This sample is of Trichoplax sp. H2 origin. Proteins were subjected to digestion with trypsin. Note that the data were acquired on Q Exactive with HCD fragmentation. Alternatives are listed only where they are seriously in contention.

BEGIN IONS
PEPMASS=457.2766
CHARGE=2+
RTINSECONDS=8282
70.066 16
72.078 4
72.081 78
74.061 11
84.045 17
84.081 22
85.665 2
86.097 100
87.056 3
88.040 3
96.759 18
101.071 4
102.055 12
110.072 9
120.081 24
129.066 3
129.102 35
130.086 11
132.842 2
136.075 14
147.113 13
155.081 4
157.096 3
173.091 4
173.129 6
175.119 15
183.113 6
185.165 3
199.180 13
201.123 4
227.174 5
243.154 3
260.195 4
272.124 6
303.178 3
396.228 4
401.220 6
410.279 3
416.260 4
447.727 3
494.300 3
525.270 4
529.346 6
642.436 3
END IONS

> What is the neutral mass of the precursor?
Subtract 1.00728 from the m/z and multiply the result by 2: 912.539 Da.

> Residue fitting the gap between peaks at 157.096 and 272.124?
Observed 115.028, residue mass 115.027, matched to aspartate (D).

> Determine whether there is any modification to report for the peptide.
None.

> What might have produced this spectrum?
VGDLLIQR, secure, 99%

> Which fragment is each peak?
immonium V: 72.081
immonium Q-NH3: 84.045
immonium L/I: 86.097
immonium D: 88.040
immonium Q: 101.071
a2: 129.102
b2: 157.096
y1: 175.119
internal LL-CO: 199.180
internal LL: 227.174
b3: 272.124
y2: 303.178
y3: 416.260
y4: 529.346
y5: 642.436

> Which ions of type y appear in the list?
y1, y2, y3, y4 and y5.

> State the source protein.
Xaa-Pro aminopeptidase 1 (TRIADDRAFT_28167, B3S3B3, Trichoplax adhaerens), residues 591 to 598.